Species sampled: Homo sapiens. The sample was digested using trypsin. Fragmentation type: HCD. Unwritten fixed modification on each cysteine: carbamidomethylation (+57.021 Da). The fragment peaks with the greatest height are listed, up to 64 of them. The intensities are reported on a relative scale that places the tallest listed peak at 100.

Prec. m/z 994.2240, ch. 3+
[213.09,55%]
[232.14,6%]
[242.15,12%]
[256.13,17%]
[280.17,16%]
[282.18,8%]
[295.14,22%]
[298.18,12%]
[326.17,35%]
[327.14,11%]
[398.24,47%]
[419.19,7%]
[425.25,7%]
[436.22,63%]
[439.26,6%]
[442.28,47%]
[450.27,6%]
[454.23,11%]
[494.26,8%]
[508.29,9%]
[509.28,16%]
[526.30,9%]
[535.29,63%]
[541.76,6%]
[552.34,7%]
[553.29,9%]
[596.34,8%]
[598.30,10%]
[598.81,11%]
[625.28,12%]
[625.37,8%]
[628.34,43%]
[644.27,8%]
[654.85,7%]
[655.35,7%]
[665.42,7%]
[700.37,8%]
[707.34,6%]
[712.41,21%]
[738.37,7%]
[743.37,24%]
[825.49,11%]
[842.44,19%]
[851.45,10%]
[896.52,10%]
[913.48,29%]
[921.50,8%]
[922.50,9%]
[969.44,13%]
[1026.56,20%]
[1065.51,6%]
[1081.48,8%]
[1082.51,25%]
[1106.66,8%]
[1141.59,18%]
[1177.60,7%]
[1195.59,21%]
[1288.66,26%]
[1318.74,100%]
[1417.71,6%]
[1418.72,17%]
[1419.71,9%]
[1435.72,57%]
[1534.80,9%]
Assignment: WSAPSDPLDILIAGLIPDIPALSVQPGPK
Assignment confidence: 0.90
PTMs: none; Elemental formula: C139H222N32O40; Precursor mass error: +6.1 ppm; Backbone bonds with an ion: 12 of 28; Protein match: Leukocyte immunoglobulin-like receptor subfamily B member 5 (LILRB5, O75023); Position in protein: 305-333; Species: Homo sapiens; Observed mass: 2979.650 Da
Annotation: 242.15 (internal IAG), 256.13 (internal SAP), 282.18 (internal IPA), 326.17 (internal DPL), 327.14 (b(3)-H2O), 398.24 (y(4)), 439.26 (internal PLDI), 494.26 (internal PDIPA), 509.28 (y(5)-NH3), 526.30 (y(5)), 552.34 (internal PLDIL), 596.34 (internal PALSVQ), 625.28 (internal PSDPLD), 625.37 (y(6)), 644.27 (b(6)), 665.42 (internal PLDILI), 712.41 (y(7)), 825.49 (y(8)), 896.52 (y(9)), 969.44 (b(9)), 1082.51 (b(10)), 1106.66 (y(11)), 1177.60 (b(11)-H2O), 1195.59 (b(11)), 1318.74 (y(13)), 1418.72 (b(14)-H2O)